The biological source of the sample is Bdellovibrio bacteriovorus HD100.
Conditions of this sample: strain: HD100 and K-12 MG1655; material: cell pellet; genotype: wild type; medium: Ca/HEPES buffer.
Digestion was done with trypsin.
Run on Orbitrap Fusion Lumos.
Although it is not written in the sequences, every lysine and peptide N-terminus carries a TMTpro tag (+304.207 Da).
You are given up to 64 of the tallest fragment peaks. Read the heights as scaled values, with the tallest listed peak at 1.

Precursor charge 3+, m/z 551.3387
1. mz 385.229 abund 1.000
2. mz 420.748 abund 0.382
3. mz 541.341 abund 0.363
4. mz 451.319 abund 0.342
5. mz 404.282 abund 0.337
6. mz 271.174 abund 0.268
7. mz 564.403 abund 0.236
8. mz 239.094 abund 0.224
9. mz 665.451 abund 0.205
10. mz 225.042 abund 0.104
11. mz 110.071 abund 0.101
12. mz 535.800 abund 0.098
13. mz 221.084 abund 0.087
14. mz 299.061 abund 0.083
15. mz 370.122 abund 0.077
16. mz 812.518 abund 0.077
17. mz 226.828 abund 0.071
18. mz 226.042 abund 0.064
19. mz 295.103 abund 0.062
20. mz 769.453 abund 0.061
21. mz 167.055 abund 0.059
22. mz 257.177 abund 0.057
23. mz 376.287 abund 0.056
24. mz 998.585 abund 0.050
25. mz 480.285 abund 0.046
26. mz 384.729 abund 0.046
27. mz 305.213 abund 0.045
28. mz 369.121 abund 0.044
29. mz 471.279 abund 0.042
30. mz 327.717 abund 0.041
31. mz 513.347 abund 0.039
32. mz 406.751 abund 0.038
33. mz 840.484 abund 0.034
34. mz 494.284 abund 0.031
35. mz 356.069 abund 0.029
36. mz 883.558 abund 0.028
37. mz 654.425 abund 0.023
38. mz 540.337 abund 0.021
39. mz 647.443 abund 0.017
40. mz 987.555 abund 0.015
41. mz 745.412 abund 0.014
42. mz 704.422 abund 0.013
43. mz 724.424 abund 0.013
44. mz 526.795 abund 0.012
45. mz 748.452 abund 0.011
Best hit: VHIDAFTLK
Confidence: 0.99
Modifications: only the fixed ones
Calculated monoisotopic mass: 1650.9954 Da
Precursor error: -0.7 ppm
Bond coverage: 8 of 8
Source protein: Translocation and assembly module TamB C-terminal domain-containing protein (Bd2494, Q6MKB2)
Residues: 824-832
Stretches of unproven order: none
Ion assignments:
| m/z | ion |
|---|---|
| 110.071 | imm. H |
| 271.174 | b2++ |
| 305.213 | intact tag |
| 327.717 | b3++ |
| 376.287 | a1+ |
| 385.229 | b4++ |
| 404.282 | b1+ |
| 420.748 | b5++ |
| 451.319 | y1+ |
| 494.284 | b6++ |
| 513.347 | a2+ |
| 535.800 | b7-H2O++ |
| 541.341 | b2+ |
| 564.403 | y2+ |
| 647.443 | y3-H2O+ |
| 654.425 | b3+ |
| 665.451 | y3+ |
| 769.453 | b4+ |
| 812.518 | y4+ |
| 840.484 | b5+ |
| 883.558 | y5+ |
| 987.555 | b6+ |
| 998.585 | y6+ |